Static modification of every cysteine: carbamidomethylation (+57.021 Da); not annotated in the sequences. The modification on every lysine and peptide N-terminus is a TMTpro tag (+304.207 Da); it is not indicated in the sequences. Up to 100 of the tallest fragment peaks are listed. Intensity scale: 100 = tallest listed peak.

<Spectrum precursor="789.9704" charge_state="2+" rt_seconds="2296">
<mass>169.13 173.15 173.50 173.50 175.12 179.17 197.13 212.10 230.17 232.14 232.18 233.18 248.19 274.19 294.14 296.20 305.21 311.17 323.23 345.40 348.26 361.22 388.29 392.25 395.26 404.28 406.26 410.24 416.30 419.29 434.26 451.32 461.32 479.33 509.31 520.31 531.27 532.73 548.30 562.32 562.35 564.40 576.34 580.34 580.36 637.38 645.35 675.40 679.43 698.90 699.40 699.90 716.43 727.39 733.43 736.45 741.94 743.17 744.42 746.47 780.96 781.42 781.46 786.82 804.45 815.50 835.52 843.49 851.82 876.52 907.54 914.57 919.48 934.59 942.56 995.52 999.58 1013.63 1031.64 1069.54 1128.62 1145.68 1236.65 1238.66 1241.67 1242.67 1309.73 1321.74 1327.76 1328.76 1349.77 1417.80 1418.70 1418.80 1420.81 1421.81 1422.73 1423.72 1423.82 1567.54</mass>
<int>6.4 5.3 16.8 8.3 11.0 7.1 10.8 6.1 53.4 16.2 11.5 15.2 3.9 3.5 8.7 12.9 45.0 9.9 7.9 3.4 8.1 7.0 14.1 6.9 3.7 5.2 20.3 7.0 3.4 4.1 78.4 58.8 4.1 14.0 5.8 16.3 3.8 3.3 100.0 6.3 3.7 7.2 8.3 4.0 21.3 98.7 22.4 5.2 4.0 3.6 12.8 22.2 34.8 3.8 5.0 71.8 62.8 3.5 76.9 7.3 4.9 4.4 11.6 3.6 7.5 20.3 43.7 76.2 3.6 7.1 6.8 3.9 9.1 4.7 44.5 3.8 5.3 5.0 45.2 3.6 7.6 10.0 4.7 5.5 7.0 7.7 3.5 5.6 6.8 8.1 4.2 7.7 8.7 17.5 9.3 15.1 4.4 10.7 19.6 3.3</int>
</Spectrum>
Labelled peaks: internal PV-CO = 169.13 | internal PV = 197.13 | internal NP = 212.10 | internal PVV = 296.20 | whole tag = 305.21 | internal NPV = 311.17 | internal PVVV = 395.26 | a1 = 406.26 | internal NPVV = 410.24 | b1 = 434.26 | y1 = 451.32 | a2 = 520.31 | b2-NH3 = 531.27 | b2 = 548.30 | y2-H2O = 562.35 | y2 = 580.36 | y3 = 637.38 | b3 = 645.35 | a4 = 716.43 | b4-NH3 = 727.39 | y4 = 736.45 | b4 = 744.42 | p-H2O++ = 780.96 | p-NH3++ = 781.46 | a5 = 815.50 | y5 = 835.52 | b5 = 843.49 | a6 = 914.57 | y6 = 934.59 | b6 = 942.56 | b7 = 999.58 | y7-H2O = 1013.63 | y7 = 1031.64 | b8 = 1128.62 | y8 = 1145.68
Putative IDs: {"ENPVVVGEK": "99%"}
Modified residues: only the fixed ones; Monoisotopic mass: 1577.9274 Da; Precursor mass error: -0.7 ppm; Bonds covered: 8 of 8; Residues the ladder does not order: none

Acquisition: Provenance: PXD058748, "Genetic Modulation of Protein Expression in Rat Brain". Taxonomy: Rattus norvegicus. Sample details: material: whole brain. Protease: trypsin. Note that the data were acquired on Orbitrap Fusion with HCD fragmentation.